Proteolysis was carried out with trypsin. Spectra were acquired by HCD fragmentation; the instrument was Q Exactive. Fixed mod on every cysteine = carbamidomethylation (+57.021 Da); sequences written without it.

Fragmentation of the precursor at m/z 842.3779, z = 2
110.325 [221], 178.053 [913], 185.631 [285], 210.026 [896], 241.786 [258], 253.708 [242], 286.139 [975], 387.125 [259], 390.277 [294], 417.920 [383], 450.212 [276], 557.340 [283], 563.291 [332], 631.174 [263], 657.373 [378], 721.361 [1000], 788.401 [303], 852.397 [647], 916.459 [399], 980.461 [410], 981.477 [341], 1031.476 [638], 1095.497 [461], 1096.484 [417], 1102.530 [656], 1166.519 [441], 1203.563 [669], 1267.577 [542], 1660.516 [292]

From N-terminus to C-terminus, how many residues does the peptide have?
It contains 15 residues.

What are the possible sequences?
LDGMTADQMSALM[Oxidation]QR
ID confidence: 99%
Next best: none close

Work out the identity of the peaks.
b3 (286.139) | y3 (450.212) | y4 (563.291) | y6 (721.361) | y7-CH4SO (788.401) | y7 (852.397) | y8-CH4SO (916.459) | y8 (980.461) | y9 (1095.497) | y10-CH4SO (1102.530) | y10 (1166.519) | y11 (1267.577)

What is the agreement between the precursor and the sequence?
m/z calculated: 842.3786. Resulting error: -0.8 ppm.

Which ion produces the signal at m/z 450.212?
m/z 450.212 is assigned as y3, that is, the last 3 residues (MQR), charge 1+.

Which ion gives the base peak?
The peak at m/z 721.361 is assigned to y6, which represents the last 6 residues (SALMQR), charge 1+.

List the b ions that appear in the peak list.
b3.